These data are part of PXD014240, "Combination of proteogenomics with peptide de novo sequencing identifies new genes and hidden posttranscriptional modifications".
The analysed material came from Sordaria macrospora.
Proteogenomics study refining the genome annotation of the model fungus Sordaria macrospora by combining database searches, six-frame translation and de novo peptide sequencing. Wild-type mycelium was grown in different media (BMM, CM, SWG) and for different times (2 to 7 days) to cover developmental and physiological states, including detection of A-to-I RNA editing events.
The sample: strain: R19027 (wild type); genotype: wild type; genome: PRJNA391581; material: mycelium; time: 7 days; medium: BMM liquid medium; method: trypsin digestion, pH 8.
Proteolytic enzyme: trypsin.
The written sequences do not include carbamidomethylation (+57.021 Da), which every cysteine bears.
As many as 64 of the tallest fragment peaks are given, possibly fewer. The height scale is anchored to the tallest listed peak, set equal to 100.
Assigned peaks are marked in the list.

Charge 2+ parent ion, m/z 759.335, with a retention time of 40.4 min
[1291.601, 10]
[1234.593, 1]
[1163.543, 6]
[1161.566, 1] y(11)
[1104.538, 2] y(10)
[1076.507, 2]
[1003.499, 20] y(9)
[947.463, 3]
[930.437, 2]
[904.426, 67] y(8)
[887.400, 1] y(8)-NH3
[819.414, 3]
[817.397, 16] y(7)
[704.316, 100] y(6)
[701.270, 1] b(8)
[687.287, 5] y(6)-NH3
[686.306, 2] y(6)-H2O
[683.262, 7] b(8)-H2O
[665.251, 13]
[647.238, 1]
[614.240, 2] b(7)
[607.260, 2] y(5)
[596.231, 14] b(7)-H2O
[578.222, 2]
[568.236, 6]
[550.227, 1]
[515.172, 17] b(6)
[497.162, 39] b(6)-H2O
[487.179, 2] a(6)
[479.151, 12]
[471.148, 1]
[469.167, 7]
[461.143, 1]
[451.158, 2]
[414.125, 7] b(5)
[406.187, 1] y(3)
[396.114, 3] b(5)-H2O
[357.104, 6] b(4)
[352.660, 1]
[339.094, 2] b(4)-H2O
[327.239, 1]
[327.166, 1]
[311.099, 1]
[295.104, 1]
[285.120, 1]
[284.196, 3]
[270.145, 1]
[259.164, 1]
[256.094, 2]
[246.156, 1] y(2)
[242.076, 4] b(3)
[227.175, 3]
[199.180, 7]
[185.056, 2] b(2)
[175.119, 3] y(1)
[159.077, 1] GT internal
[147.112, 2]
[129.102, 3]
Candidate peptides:
1. SN[Ammonia-loss]GDGTVSLPSNCAR | medium
Observed mass: 1516.655 Da